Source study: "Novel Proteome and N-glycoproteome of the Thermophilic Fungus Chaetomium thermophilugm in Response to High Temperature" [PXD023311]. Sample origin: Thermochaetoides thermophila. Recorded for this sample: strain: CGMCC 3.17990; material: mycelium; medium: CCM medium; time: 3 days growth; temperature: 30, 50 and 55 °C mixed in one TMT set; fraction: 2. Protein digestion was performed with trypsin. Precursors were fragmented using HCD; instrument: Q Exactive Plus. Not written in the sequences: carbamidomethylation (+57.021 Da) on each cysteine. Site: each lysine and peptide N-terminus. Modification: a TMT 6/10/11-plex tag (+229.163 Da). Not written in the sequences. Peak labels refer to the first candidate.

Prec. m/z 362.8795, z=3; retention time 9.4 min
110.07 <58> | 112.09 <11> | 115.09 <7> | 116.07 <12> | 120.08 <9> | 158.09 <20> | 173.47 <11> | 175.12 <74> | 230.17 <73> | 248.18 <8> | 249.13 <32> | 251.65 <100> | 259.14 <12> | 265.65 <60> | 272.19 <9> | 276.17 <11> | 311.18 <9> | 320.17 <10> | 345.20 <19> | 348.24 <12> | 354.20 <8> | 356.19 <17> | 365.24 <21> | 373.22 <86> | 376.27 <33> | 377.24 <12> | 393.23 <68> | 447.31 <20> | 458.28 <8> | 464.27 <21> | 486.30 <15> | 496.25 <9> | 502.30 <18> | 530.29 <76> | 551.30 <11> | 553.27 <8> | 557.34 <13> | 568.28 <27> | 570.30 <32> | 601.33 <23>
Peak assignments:
ion	m/z
H immonium	110.07
R-NH3 immonium	112.09
y1-NH3	158.09
y1	175.12
intact tag	230.17
y2-NH3	259.14
b2(2+)	265.65
y2	276.17
y3-NH3	356.19
a1	365.24
y3	373.22
b1	393.23
y4	486.30
a2	502.30
b2	530.29
y5	557.34
b3	601.33
Potential peptides:
1. YHAIPTR | 99%
Error: -1.7 ppm; Matched intensity: 60%; Cleavages seen: 6 of 6; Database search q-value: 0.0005; From protein: DUF726-domain-containing protein (CTHT_0059030, G0SD57); Residues: 151-157; Taxon: Chaetomium thermophilum; Precursor neutral mass: 1085.617 Da